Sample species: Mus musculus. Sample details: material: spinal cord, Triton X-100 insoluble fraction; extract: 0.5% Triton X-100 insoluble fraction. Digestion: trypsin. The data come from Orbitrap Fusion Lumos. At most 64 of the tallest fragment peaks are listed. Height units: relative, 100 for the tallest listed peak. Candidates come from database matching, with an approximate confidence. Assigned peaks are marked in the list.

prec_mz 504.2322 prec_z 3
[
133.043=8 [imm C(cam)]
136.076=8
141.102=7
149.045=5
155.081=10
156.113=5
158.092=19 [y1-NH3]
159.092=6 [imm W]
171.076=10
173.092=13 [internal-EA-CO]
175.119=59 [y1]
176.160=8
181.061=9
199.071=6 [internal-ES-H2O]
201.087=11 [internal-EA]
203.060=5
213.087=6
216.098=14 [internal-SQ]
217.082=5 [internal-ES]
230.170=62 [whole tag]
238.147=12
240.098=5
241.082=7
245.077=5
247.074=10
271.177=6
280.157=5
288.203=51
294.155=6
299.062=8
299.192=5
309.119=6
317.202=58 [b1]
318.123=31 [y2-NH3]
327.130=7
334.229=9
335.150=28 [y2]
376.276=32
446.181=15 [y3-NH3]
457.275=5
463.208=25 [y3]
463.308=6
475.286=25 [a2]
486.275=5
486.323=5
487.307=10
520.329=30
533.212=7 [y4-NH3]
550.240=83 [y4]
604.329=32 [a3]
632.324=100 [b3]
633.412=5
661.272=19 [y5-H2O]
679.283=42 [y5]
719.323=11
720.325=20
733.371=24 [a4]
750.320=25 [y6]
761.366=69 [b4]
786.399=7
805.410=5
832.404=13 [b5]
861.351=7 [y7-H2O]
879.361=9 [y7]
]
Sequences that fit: {"(+229.16)-SWEEAESQC(+57.02)R": "secure, 99%"}
Calculated mass: 1509.6721 Da
Precursor error: +1.8 ppm
Matched intensity: 70%
Bonds covered: 8 of 9
Organism: Mus musculus
Observed mass: 1509.675 Da
Residues whose order the peaks leave open: W2-E3